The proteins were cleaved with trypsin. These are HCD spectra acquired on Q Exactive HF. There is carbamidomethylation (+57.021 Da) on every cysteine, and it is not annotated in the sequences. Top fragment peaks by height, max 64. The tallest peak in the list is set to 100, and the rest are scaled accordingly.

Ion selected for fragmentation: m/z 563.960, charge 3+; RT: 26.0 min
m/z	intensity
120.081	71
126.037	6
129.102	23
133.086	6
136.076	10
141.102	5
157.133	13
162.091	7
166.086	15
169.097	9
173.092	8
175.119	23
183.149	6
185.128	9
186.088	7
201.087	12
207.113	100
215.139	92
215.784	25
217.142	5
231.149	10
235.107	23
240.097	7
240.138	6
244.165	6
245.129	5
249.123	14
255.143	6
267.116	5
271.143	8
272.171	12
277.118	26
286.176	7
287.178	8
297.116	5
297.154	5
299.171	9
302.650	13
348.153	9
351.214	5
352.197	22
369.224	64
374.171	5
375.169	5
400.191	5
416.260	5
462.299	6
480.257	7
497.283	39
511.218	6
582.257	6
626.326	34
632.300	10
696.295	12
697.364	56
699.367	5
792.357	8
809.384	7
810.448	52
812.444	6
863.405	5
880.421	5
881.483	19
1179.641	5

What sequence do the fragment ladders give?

The precursor appears at m/z 563.960 with charge 3+; its neutral mass is 1688.858 Da.

We read the y series from the C-terminus, starting from water plus a proton (19.018):
y1 175.119: +156.101 = R
y2 272.171: +97.052 = P
y3 369.224: +97.053 = P
y4 497.283: +128.059 = Q
y5 626.326: +129.043 = E
y6 697.364: +71.038 = A
y7 810.448: +113.084 = L/I
y8 881.483: +71.035 = A
y 1179.641: +298.158 = a stretch that the mass alone does not identify
Step from the final y ion to the whole peptide (MH+): 510.22 = a stretch that the mass alone does not identify

We read the b series from the N-terminus, starting from a proton (1.007):
b2 235.107: +234.100 = maybe A + Y, or F + S, or H + P; order not shown
b4 511.218: +276.111 = maybe E + F; order not shown
b5 582.257: +71.039 = A
b6 696.295: +114.038 = N
b7 809.384: +113.089 = L/I
b8 880.421: +71.037 = A

Combined: <gap 234.100><gap 276.111>ANLALAEQPPR. These steps give only the mass of each gap. Any L could be I.

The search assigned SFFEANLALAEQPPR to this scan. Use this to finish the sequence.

234.100 Da is SF, whose residues add up to 234.100.
276.111 Da is FE, whose residues add up to 276.111.
Total: 1688.852 Da calculated, 1688.858 Da from the precursor.

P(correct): 99%
Peak annotations: 120.081 = imm. F | 157.133 = LA-CO internal | 173.092 = EA-CO internal | 175.119 = y1 | 185.128 = LA internal | 186.088 = AN internal | 201.087 = EA internal | 207.113 = a2 | 235.107 = b2 | 249.123 = FE-CO internal | 255.143 = y2-NH3 | 272.171 = y2 | 277.118 = FE internal | 299.171 = ANL internal | 348.153 = FEA internal | 351.214 = y3-H2O | 352.197 = y3-NH3 | 369.224 = y3 | 480.257 = y4-NH3 | 497.283 = y4 | 511.218 = b4 | 582.257 = b5 | 626.326 = y5 | 696.295 = b6 | 697.364 = y6 | 792.357 = b7-NH3 | 809.384 = b7 | 810.448 = y7 | 880.421 = b8 | 881.483 = y8 | 1179.641 = y11